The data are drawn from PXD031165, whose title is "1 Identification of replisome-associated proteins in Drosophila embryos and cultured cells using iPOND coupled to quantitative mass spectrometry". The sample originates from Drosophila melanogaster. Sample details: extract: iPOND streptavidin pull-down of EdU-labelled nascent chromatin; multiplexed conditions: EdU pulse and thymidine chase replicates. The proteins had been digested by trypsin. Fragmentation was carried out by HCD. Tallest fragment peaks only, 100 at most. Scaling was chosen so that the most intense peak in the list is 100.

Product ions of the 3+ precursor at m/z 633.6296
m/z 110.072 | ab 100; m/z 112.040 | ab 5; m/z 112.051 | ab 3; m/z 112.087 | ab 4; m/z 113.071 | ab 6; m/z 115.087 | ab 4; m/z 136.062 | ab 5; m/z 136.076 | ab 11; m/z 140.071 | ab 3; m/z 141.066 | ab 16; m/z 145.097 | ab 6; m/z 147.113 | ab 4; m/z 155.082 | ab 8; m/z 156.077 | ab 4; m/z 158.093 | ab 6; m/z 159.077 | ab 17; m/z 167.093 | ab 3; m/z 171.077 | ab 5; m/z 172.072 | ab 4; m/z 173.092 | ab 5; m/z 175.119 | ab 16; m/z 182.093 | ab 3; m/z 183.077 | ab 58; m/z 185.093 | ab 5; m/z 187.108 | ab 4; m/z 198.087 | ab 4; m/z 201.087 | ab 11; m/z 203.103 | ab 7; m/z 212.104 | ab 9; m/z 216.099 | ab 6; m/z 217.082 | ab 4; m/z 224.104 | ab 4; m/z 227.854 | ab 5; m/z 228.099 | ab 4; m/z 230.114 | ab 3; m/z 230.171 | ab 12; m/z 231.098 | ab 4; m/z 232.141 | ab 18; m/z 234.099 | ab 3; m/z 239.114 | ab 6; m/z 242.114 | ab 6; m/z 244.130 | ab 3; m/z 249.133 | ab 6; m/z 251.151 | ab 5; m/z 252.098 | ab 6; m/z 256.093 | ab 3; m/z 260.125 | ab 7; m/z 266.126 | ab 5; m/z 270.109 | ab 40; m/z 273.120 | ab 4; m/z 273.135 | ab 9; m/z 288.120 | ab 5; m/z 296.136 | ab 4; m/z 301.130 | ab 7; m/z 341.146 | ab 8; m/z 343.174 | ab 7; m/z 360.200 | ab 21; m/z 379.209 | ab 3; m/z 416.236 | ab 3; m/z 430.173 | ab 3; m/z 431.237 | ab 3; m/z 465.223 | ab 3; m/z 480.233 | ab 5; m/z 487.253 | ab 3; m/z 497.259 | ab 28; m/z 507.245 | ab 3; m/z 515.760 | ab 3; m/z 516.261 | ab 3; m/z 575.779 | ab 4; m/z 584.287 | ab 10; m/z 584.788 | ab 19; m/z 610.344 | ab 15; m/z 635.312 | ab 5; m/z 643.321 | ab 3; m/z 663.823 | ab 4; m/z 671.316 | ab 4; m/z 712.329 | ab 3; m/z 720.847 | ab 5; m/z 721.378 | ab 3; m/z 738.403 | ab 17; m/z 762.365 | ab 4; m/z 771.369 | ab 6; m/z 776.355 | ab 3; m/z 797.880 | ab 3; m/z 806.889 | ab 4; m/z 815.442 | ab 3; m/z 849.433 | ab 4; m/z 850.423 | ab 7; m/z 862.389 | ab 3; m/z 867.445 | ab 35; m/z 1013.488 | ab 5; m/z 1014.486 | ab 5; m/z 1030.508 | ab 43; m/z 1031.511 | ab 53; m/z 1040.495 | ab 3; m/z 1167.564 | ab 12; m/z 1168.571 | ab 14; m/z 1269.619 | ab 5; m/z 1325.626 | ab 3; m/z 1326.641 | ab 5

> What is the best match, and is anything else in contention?
[Acetyl]-SASATNGTHYEQLHQGR
ID confidence: 99%

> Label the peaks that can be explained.
imm H 110.072
b2-18 183.077
y8 M+1 1031.511
y8 1030.508
b3-18 270.109
y7 867.445
y4 497.259
y3 360.200
y2 232.141
int(AS) 159.077
y6 738.403
int(AS-18) 141.066
y1 175.119
y5 610.344
y9 M+1 1168.571
y9 1167.564
imm Y 136.076
b2 201.087
y9^2 584.287
int(HY-28) 273.135
int(ASA-18) 212.104
b4-18 341.146
y7-17 850.423
int(HY) 301.130
a3 260.125
y3-17 343.174
int(TN) 216.099
int(TH) 239.114
y1-17 158.093
y4^2 249.133
b3 288.120
int(HQ) 266.126
y8-17 M+1 1014.486
a2 173.092
y8-17 1013.488
y4-17 480.233
int(LH) 251.151
int(TNG) 273.120
int(NG) 172.072
y9-17^2 575.779
y7-18 849.433
imm R-17 112.087
int(TN-18) 198.087
int(GTH) 296.136
y14-17^2 797.880
y8-17^2 507.245
y8^2 M+1 516.261
y6-17 721.378
y8^2 515.760
int(HYE) 430.173
int(QLH) 379.209
int(ASA) 230.114
y11 1325.626

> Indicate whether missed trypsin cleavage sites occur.
Zero missed sites.

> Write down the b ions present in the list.
b2 and b3.

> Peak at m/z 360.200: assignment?
What appears at m/z 360.200 is y3, namely the last 3 residues (QGR), charge 1+.

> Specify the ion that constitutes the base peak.
mz=110.072; ion=imm H; description=the immonium ion of histidine